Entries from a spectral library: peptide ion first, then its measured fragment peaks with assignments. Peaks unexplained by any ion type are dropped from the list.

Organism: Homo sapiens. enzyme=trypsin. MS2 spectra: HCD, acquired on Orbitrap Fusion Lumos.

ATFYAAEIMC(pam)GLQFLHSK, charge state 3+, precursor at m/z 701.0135
173.091 / 25 <b(2)>,
201.086 / 14 <AE internal>,
234.143 / 26 <y(2)>,
235.107 / 13 <YA internal>,
272.123 / 28 <AAE internal>,
283.143 / 55 <FY-28 internal>,
302.149 / 56 <b(3)-18>,
311.137 / 21 <FY internal>,
314.170 / 17 <AEI internal>,
371.202 / 41 <y(3)>,
382.175 / 19 <FYA internal>,
385.207 / 17 <AAEI internal>,
435.186 / 15 <YAAE internal>,
484.288 / 14 <y(4)>,
552.284 / 14 <y(9)^2>,
617.805 / 13 <y(10)^2>,
631.355 / 28 <y(5)>,
774.390 / 24 <y(13)^2>,
809.909 / 42 <y(14)^2>,
872.495 / 13 <y(7)>,
891.441 / 34 <y(15)^2>,
929.521 / 66 <y(8)>,
1103.567 / 100 <y(9)>,
1234.607 / 94 <y(10)>,
1347.693 / 29 <y(11)>,
1476.727 / 18 <y(12)>
Assignment confidence: very likely

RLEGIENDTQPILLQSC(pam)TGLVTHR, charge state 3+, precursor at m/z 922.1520
175.119 / 12 <y(1)>,
183.149 / 24 <PI-28 internal>,
211.144 / 16 <PI internal>,
226.119 / 6 <QP internal>,
324.229 / 14 <PIL internal>,
399.236 / 6 <b(3)>,
413.226 / 17 <y(3)>,
505.751 / 8 <b(9)-18^2>,
512.294 / 7 <y(4)>,
514.757 / 12 <b(9)^2>,
569.343 / 15 <b(5)>,
569.781 / 8 <b(10)-18^2>,
578.287 / 6 <y(10)-17^2>,
578.787 / 10 <b(10)^2>,
627.312 / 18 <b(11)^2>,
682.400 / 12 <y(6)>,
683.853 / 7 <b(12)^2>,
698.383 / 13 <b(6)>,
783.449 / 15 <y(7)>,
812.427 / 7 <b(7)>,
927.454 / 24 <b(8)>,
957.496 / 24 <y(8)>,
1028.504 / 17 <b(9)>,
1044.528 / 57 <y(9)>,
1128.567 / 22 <a(10)>,
1138.543 / 7 <b(10)-18>,
1154.578 / 6 <y(10)-18>,
1155.563 / 12 <y(10)-17>,
1156.561 / 100 <b(10)>,
1172.583 / 54 <y(10)>,
1285.666 / 43 <y(11)>,
1338.696 / 10 <a(12)>,
1366.697 / 17 <b(12)>,
1398.749 / 31 <y(12)>,
1479.777 / 16 <b(13)>,
1592.860 / 10 <b(14)>,
1608.888 / 19 <y(14)>
Assignment confidence: very likely